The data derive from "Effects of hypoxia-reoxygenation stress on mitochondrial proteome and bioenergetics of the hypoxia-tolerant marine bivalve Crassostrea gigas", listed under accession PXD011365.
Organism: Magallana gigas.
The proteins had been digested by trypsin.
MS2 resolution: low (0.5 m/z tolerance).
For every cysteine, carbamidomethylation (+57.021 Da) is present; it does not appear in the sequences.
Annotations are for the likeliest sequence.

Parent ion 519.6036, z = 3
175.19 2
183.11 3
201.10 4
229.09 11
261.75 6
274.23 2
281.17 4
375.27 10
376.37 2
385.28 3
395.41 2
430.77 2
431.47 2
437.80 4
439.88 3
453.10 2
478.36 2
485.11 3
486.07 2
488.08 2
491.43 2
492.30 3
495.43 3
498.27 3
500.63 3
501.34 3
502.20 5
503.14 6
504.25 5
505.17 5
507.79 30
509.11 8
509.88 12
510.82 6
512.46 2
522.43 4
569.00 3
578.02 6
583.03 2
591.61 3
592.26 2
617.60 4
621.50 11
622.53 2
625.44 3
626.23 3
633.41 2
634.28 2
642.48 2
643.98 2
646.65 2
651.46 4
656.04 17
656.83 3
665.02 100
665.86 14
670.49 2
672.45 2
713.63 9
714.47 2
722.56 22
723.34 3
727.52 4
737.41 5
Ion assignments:
375.27 → y3 +TVR
522.43 → y4 +F
651.46 → y5 +E
578.02 → y9++
621.50 → y10++ +S
665.02 → y11++ +S
722.56 → y12++ +D
229.09 → b2 +LD
656.04 → y11-H2O++
713.63 → y12-H2O++
385.28 → b4-H2O
498.27 → b5-H2O
376.37 → y3 isotope
First choice: LDSSLKDFEFTVR - 0.99
Error: +0.5 ppm | Share of listed intensity explained: 50% | Protein match: Uncharacterized protein (A0A8W8N095) | Organism: Magallana gigas | Precursor neutral mass: 1555.789 Da | Order not fixed by the main ion series: L5-F8, T11-R13